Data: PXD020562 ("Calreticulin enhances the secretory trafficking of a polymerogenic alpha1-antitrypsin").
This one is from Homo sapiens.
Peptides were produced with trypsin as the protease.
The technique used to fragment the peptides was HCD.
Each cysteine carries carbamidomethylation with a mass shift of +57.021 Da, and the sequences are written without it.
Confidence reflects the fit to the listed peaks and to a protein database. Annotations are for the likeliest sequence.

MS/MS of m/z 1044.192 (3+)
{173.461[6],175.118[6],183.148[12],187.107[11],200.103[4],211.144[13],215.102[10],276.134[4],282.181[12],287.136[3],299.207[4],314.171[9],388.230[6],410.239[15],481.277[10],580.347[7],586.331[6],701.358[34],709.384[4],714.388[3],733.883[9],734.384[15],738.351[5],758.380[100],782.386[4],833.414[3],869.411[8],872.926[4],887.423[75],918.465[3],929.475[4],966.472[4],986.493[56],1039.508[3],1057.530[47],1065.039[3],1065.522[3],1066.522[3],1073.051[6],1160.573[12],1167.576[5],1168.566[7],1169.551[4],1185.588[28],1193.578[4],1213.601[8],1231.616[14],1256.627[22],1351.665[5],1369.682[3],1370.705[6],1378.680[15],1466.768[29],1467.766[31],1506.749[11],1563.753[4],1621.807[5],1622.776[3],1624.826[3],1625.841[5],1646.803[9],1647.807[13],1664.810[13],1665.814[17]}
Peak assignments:
* 175.118 = y1
* 183.148 = int. PL-CO
* 187.107 = a2
* 200.103 = int. AQ
* 211.144 = int. PL
* 215.102 = b2
* 276.134 = int. FQ
* 282.181 = int. PLA
* 287.136 = int. QGT
* 314.171 = b3
* 388.230 = y3
* 410.239 = int. PLAQ
* 481.277 = int. PLAQA
* 580.347 = int. PLAQAV
* 701.358 = y6
* 733.883 = y14²⁺
* 734.384 = y14²⁺ 13C
* 738.351 = b6
* 758.380 = y7
* 782.386 = b14²⁺
* 833.414 = b7-H2O
* 869.411 = y8-H2O
* 872.926 = b16-NH3²⁺
* 887.423 = y8
* 929.475 = b17-NH3²⁺
* 986.493 = y9
* 1039.508 = y10-H2O
* 1057.530 = y10
* 1073.051 = b20²⁺
* 1160.573 = b10
* 1167.576 = y11-H2O
* 1168.566 = y11-NH3
* 1185.588 = y11
* 1213.601 = b11-H2O
* 1231.616 = b11
* 1256.627 = y12
* 1378.680 = b12
* 1466.768 = y14
* 1467.766 = y14 13C
* 1506.749 = b13
* 1563.753 = b14
* 1624.826 = y16
* 1625.841 = y16 13C
* 1646.803 = b15-H2O
* 1647.807 = b15-H2O 13C
* 1664.810 = b15
* 1665.814 = b15 13C
Putative peptide: DVVFNYLHATAFQGTPLAQAVEGPSENVR
Assignment confidence: almost certain, 99%
Lower-ranked matches: n/a
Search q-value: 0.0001
Protein match: Cytochrome b-c1 complex subunit 1, mitochondrial (UQCRC1, P31930)
Protein's organism: Homo sapiens
Neutral mass: 3129.554 Da